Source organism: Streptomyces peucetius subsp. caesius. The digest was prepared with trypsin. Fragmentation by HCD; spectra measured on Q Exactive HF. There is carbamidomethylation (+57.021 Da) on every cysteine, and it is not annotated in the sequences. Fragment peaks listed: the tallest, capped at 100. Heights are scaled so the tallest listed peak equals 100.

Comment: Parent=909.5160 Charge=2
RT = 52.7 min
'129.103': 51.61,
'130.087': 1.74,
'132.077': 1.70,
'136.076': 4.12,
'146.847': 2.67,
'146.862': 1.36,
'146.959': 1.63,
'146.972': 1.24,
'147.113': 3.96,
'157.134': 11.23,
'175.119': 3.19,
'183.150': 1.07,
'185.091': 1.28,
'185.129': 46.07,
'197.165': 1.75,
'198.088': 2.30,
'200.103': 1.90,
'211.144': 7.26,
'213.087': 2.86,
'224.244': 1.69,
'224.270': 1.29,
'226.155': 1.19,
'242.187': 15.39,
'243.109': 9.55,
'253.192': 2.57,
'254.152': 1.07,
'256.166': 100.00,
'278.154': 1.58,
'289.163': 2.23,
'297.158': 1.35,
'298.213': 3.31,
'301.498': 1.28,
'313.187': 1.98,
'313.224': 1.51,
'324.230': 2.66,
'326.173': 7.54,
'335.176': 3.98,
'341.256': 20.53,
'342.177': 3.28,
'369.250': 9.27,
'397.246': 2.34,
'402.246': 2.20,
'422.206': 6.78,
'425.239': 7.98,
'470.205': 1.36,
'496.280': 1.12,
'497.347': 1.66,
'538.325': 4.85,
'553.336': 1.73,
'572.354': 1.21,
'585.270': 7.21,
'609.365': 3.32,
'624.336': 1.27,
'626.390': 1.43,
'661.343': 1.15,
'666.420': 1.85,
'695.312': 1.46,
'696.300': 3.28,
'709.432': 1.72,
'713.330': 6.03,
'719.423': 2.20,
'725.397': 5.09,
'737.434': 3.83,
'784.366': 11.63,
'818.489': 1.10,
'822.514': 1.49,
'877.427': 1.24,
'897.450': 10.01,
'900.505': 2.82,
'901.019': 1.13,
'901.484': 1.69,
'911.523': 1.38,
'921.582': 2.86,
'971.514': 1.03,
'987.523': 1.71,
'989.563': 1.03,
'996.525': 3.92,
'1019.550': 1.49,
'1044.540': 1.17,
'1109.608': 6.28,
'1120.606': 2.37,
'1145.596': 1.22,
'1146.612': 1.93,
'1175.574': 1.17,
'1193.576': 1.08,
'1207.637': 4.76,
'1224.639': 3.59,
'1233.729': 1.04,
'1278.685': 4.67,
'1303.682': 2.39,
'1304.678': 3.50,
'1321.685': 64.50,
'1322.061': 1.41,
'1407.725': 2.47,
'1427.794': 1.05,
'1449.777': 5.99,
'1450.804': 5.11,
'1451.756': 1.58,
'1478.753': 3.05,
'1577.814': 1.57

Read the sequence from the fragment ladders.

For the precursor at m/z 909.5160 in charge state 2+, the neutral mass is 1817.017 Da.

y series, C-terminal residue first, counted from water plus a proton (19.018):
y1 147.113: +128.095 = K
y2 278.154: +131.041 = M
y3 335.176: +57.022 = G
y4 422.206: +87.030 = S
y5 585.270: +163.064 = Y
y6 713.330: +128.060 = Q
y7 784.366: +71.036 = A
y8 897.450: +113.084 = L/I
y9 996.525: +99.075 = V
y10 1109.608: +113.083 = L/I
y11 1224.639: +115.031 = D
y12 1321.685: +97.046 = P
y13 1449.777: +128.092 = K
From: last y ion; to: whole peptide (MH+); difference: 368.25 = unidentified residues

b ladder from the N-terminus, baseline proton = 1.007:
b2 185.129: +184.122 = possibly A + L/I (order not shown)
b3 256.166: +71.037 = A
b4 369.250: +113.084 = L/I
b5 497.347: +128.097 = K
b7 709.432: +212.085 = possibly D + P (order not shown)
b8 822.514: +113.082 = L/I
b9 921.582: +99.068 = V

Combined: {184.122}ALKPDLVLAQYSGMK. These steps give only the mass of each gap. L is written for L/I.

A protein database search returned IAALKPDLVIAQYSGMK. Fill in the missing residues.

184.122 = IA (calculated 184.121)
Its calculated mass is 1817.012 Da, and the precursor gives 1817.017.

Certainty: very strong, 99%
Ion assignments:
mz,ion
256.17,b3
1321.69,y12
129.10,y1-H2O
185.13,b2
341.26,a4
242.19,LK internal
784.37,y7
157.13,a2
897.45,y8
369.25,b4
425.24,PDLV internal
326.17,PDL internal
585.27,y5
422.21,y4
1109.61,y10
713.33,y6
1449.78,y13
725.40,y13 2+
538.33,PDLVI internal
136.08,imm(Y)
335.18,y3
147.11,y1
996.53,y9
1224.64,y11
1304.68,y12-NH3
609.37,PDLVIA internal
696.30,y6-NH3
213.09,PD internal
921.58,b9
900.51,prec-H2O 2+
1303.68,y12-H2O
313.19,IAQ internal
200.10,AQ internal
130.09,y1-NH3
709.43,b7
497.35,b5
278.15,y2
313.22,ALK internal
822.51,b8
695.31,y6-H2O
185.09,PD-CO internal
226.16,KP internal
661.34,y12 2+